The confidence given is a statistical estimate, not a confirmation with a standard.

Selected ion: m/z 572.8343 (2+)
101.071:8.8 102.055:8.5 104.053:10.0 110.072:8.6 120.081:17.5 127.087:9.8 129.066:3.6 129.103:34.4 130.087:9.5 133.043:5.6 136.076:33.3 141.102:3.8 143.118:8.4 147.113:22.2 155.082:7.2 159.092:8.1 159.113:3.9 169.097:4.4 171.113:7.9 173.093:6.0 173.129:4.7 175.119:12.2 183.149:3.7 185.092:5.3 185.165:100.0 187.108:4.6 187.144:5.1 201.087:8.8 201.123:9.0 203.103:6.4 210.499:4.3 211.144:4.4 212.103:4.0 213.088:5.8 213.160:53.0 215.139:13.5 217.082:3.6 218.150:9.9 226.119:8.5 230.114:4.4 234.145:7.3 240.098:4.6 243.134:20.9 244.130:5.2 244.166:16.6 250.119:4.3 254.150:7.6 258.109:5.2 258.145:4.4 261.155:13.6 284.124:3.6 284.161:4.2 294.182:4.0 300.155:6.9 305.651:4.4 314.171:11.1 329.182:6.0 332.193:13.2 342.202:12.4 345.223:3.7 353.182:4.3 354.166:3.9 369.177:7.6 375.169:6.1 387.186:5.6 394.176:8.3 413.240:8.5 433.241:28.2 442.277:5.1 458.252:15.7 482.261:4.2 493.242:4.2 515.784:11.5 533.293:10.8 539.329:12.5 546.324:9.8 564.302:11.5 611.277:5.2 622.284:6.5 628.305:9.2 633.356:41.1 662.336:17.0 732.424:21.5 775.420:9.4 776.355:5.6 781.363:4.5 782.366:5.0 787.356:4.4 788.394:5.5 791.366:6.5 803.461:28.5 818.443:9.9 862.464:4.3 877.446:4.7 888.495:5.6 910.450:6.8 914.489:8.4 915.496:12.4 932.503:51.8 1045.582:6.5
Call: VLEAVSITANK
Estimated confidence: very high
Mods: none
Chemical formula: C50H89N13O17
Calculated monoisotopic mass: 1143.6499 Da
Cleavages seen: 10 of 10
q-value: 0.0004
From protein: Serine hydroxymethyltransferase (LOC116295461, A0A6P8HUZ8)
Protein positions: 389-399
Observed mass: 1143.654 Da
Order taken from the database: none
Fragment assignments:
102.055: immonium E
129.103: y1-H2O
130.087: y1-NH3
143.118: internal AV-CO
147.113: y1
155.082: internal TA-H2O
159.113: internal VS-CO
169.097: internal VS-H2O
171.113: internal AV
173.093: internal TA
173.129: internal SI-CO
185.165: a2
187.108: internal VS
187.144: internal IT-CO
201.087: internal EA
201.123: internal SI
213.160: b2
215.139: internal IT
243.134: internal LE
244.130: y2-NH3
258.145: internal AVS
261.155: y2
300.155: internal EAV
314.171: internal LEA
332.193: y3
342.202: b3
387.186: internal EAVS
413.240: b4
433.241: y4
546.324: y5
633.356: y6
732.424: y7
803.461: y8
914.489: y9-H2O
932.503: y9
1045.582: y10

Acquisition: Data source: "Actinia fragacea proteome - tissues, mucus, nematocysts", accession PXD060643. Sample from Actinia fragacea. Recorded for this sample: extract: SDT buffer protein extract, trypsin digest. The proteins were cleaved with trypsin. Spectra were recorded on Q Exactive HF using HCD fragmentation.